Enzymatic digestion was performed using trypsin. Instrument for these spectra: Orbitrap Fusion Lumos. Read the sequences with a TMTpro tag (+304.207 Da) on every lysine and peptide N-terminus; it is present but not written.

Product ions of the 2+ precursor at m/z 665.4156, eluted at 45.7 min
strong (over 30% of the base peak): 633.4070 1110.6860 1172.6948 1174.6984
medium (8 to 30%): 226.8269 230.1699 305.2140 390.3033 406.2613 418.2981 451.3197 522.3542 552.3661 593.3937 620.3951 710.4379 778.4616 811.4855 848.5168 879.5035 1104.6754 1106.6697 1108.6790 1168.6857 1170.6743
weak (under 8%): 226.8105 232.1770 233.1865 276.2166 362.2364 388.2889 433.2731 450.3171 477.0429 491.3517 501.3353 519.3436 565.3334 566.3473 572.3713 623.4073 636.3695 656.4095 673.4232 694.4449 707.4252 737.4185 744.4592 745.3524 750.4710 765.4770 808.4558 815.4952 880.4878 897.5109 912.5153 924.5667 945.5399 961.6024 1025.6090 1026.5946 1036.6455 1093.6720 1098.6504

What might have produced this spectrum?
TLTSATK
Probability correct: 99%

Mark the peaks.
305.2140 (cleaved tag); 406.2613 (b1); 451.3197 (y1); 491.3517 (a2); 501.3353 (b2-H2O); 519.3436 (b2); 552.3661 (y2); 620.3951 (b3); 623.4073 (y3); 656.4095 (precursor-H2O²⁺); 707.4252 (b4); 710.4379 (y4); 750.4710 (a5); 778.4616 (b5); 811.4855 (y5); 879.5035 (b6); 924.5667 (y6)
Likely also present: IM(+15.99)ATAAK [z=2] - 522.3542 (y2); 565.3334 (b2); 593.3937 (y3); 636.3695 (b3); 694.4449 (y4); 737.4185 (b4); 765.4770 (y5); 808.4558 (b5); 912.5153 (y6)